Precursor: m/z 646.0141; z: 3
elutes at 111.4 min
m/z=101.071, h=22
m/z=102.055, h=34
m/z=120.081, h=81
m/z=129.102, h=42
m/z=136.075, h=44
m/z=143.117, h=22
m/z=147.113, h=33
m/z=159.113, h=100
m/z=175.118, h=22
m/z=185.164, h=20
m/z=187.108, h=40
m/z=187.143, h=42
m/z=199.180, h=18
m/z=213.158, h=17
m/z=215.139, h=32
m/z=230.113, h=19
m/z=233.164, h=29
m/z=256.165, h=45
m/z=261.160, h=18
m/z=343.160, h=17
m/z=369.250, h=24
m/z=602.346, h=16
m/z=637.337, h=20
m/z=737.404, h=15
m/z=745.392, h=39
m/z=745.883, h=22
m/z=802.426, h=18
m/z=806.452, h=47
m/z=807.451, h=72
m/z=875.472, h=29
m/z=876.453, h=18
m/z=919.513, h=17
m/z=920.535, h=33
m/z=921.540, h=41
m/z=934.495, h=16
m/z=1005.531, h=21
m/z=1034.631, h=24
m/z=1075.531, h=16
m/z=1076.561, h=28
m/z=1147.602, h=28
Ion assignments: {"147.113": "y1 +K", "934.495": "y8", "1005.531": "y9 +A", "1076.561": "y10 +A", "1147.602": "y11 +A", "745.392": "y14++ +NDI", "875.472": "y16++ +FL", "187.108": "b2 +SV", "129.102": "y1-H2O", "159.113": "a2", "256.165": "IAA internal", "343.160": "LND internal", "101.071": "Imm-Q", "102.055": "Imm-E", "120.081": "Imm-F"}
Candidate: SVFLNDIAAAFEASQKPK 0.90
Modifications: none
Calculated monoisotopic mass: 1935.0102 Da
Mass error: +5.3 ppm
Share of listed intensity explained: 46%
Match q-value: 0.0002
Observed mass: 1935.020 Da

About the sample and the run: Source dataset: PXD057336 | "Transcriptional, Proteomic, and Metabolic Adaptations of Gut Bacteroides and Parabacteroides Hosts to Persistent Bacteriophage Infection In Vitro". Peptides were generated by digestion with trypsin. Tandem mass spectra were obtained on Orbitrap Exploris 480 by means of HCD fragmentation.